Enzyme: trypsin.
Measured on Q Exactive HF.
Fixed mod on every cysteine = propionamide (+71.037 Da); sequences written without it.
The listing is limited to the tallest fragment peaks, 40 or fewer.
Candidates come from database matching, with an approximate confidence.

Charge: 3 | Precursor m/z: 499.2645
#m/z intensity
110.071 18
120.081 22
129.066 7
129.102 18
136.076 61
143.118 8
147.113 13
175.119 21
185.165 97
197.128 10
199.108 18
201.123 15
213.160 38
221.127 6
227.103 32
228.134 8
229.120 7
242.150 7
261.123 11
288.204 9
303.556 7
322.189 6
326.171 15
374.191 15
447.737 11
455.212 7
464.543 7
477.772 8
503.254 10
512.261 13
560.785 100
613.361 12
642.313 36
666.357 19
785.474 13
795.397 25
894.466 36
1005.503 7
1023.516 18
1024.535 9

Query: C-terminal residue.
Arginine, R.

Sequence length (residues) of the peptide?
Its length is 12 residues.

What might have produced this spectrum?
{"LVYPEVEESKFR": "99%"}

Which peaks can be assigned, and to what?
175.119 [y1], 322.189 [y2], 666.357 [y5], 795.397 [y6], 894.466 [y7], 447.737 [y7++], 1023.516 [y8], 512.261 [y8++], 560.785 [y9++], 374.191 [y9+++], 642.313 [y10++], 213.160 [b2], 1005.503 [y8-H2O], 503.254 [y8-H2O++], 185.165 [a2], 199.108 [internal PE-CO], 201.123 [internal EV-CO], 227.103 [internal PE], 229.120 [internal EV], 261.123 [internal YP], 326.171 [internal PEV], 455.212 [internal PEVE], 120.081 [immonium F], 136.076 [immonium Y]